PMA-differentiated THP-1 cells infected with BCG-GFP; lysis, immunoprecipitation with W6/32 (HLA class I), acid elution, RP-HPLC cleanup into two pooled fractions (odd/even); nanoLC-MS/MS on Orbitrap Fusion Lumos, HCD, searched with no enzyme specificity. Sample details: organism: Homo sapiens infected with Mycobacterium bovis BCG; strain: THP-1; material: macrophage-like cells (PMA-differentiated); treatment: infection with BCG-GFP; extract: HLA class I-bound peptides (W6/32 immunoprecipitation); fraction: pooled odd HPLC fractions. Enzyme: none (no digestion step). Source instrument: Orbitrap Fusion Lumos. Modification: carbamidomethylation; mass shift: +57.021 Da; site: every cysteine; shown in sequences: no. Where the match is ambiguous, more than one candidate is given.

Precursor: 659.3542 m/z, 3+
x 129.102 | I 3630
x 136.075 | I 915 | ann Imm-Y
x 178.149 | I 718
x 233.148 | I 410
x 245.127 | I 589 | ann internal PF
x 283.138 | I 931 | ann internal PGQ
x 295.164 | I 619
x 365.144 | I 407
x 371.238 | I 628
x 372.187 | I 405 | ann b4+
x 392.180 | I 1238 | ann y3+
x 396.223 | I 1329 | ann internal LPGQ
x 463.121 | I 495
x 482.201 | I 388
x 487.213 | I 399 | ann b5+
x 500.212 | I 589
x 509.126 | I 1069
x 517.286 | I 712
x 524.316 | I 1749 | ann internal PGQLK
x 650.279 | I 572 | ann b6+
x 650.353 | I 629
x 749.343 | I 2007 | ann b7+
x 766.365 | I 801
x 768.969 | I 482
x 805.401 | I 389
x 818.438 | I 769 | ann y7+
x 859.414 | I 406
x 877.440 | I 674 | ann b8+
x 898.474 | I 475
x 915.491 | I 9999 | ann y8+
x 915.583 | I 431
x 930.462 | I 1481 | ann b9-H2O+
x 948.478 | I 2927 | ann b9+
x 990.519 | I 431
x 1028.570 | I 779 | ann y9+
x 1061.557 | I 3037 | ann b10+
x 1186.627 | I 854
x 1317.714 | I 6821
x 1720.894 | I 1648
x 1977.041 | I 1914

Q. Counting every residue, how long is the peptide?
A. It has 18 residues.

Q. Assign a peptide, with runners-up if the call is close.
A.
1. AGKDDYVKALPGQLKPFE [99%]

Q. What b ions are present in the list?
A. b4, b5, b6, b7, b8, b9 and b10.

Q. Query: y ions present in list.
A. y3, y7, y8 and y9.

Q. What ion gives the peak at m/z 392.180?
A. m/z 392.180 is due to y3+, that is, the last 3 residues (PFE), charge 1+.

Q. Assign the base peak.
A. m/z 915.491 is due to y8+, that is, the last 8 residues (PGQLKPFE), charge 1+.